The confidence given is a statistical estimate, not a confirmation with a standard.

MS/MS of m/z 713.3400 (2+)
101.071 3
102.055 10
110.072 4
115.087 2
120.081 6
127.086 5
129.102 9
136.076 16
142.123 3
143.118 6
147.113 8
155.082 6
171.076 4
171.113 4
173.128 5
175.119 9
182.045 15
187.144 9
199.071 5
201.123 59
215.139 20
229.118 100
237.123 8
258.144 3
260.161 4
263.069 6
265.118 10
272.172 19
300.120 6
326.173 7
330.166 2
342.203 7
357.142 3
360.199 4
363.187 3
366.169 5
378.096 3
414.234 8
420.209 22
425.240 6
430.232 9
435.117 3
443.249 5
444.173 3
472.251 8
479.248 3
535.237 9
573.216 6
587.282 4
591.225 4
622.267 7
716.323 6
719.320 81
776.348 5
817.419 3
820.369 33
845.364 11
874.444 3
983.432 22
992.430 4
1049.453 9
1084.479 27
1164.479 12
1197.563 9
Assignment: VEITYTPSDGSEK
Posterior probability: 0.99
Also possible: none found
Theoretical neutral mass: 1424.6671 Da | Backbone bonds with an ion: 10 of 12 | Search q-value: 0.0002 | Measured neutral mass: 1424.665 Da | Order taken from the database: V1-E2, S11-E12
Peak labels:
- immonium E, 102.055
- y1-H2O, 129.102
- immonium Y, 136.076
- y1, 147.113
- internal IT-CO, 187.144
- a2, 201.123
- internal IT, 215.139
- b2, 229.118
- internal TY-CO, 237.123
- y2-H2O, 258.144
- internal TY, 265.118
- internal PSD, 300.120
- b3, 342.203
- internal PSDG, 357.142
- y3, 363.187
- y4, 420.209
- b4-H2O, 425.240
- b4, 443.249
- internal PSDGS, 444.173
- internal ITYT, 479.248
- y5, 535.237
- internal PSDGSE, 573.216
- y6, 622.267
- y7, 719.320
- y8, 820.369
- y9, 983.432
- y10, 1084.479
- y11, 1197.563

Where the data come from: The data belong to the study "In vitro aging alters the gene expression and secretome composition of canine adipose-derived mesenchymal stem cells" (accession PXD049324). The sample comes from Canis lupus familiaris. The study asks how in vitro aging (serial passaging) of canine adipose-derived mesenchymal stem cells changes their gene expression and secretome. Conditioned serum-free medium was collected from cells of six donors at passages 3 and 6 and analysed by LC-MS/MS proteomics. Sample conditions: strain: adipose-derived mesenchymal stem cells; material: secretome (conditioned culture medium); health: healthy donor; medium: serum-free DMEM low glucose, 48 h; extract: TCA/deoxycholate protein precipitation, trypsin digest. The protease used was trypsin. Spectrometer: Q Exactive Plus.